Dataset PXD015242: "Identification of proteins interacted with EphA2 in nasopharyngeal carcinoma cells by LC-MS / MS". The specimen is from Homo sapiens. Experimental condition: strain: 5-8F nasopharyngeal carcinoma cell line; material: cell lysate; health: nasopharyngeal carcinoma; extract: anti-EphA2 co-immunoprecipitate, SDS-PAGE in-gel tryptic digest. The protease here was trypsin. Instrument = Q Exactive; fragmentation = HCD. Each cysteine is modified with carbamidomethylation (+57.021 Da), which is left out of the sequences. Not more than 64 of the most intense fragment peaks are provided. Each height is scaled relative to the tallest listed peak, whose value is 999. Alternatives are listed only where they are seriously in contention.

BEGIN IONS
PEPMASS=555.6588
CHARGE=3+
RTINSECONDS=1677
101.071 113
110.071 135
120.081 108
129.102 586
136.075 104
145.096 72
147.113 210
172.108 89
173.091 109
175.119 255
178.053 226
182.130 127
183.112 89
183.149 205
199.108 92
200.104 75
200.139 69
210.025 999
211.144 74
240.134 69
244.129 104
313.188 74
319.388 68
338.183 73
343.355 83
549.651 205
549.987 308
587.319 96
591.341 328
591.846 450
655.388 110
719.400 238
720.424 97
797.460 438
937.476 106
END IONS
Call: no peptide assigned
Observed mass: 1663.955 Da